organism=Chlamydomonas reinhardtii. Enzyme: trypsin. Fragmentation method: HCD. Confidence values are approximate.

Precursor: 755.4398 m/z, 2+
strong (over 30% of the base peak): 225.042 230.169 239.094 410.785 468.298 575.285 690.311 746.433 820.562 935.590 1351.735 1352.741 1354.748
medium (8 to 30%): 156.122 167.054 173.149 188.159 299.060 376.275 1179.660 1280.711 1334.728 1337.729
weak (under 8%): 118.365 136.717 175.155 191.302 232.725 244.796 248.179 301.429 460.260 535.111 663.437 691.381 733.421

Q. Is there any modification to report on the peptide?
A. Yes, record a TMT 6/10/11-plex tag on the N-terminus, a TMT 6/10/11-plex tag on K5 and a TMT 6/10/11-plex tag on K7.

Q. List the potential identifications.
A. (tmt)-TEDDK(tmt)SK(tmt) (very likely)

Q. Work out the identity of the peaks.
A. {"376.275": "y1", "820.562": "y3", "935.590": "y4", "468.298": "y4 2+", "1179.660": "y6", "460.260": "b2", "575.285": "b3", "690.311": "b4", "746.433": "precursor-H2O 2+", "230.169": "whole tag"}

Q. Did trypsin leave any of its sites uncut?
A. Yes; the enzyme missed 1, after K5.

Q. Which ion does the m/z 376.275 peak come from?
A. The ion y1 gives the peak at m/z 376.275; it corresponds to the last residue (K), charge 1+.

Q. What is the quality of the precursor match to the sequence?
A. Theoretical m/z = 755.4400, thus error = -0.3 ppm.